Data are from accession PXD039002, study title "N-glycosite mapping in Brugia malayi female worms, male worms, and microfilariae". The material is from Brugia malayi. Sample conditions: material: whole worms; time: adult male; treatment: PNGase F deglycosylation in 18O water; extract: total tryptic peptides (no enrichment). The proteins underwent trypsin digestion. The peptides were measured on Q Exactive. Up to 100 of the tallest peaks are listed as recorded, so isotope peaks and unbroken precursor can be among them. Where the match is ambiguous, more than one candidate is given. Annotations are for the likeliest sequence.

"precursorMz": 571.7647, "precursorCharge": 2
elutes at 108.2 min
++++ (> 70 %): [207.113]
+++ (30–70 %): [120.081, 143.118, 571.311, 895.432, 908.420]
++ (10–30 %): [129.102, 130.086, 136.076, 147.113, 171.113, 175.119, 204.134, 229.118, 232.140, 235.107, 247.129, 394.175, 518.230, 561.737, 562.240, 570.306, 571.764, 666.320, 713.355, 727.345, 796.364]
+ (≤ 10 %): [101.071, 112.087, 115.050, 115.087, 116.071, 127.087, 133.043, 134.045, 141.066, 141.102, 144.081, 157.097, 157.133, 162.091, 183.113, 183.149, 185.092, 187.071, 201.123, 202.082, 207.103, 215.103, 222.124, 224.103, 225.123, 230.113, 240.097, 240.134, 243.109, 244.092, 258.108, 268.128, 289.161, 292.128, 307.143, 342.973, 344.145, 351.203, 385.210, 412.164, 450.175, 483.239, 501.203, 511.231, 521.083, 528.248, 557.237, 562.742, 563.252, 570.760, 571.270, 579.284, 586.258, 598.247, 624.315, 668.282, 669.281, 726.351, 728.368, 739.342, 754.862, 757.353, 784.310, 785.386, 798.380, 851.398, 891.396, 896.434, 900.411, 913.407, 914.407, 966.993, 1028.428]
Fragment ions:
- y1 +K, 147.113
- y2 +G, 204.134
- y3 +F, 351.203
- y5 +NN, 579.284
- y6 +S, 666.320
- y8 +GQ, 851.398
- y9 +G, 908.420
- y10^2+ +F, 528.248
- b2 +SF, 235.107
- b3 +G, 292.128
- y1-18, 129.102
- y1-17, 130.086
- y9-17, 891.396
- a2, 207.113
- precursor-17^2+, 563.252
- precursor^2+, 571.764
- int GGQ, 243.109
- imm Q, 101.071
- imm F, 120.081
Top candidate: SFGGQSNNFGK (very strong)
Mods: none
Calculated monoisotopic mass: 1141.5152 Da
Error: -0.3 ppm
Cleavages seen: 8 of 10
Precursor neutral mass: 1141.515 Da
Residues the ladder does not order: G4-Q5
Probably co-isolated: LDDAGIYSC(cam)K (2+), giving b2 229.118, y2 307.143, b3 344.145, y3 394.175, y4 557.237, y6 727.345, y7 798.380, y8 913.407, y9 1028.428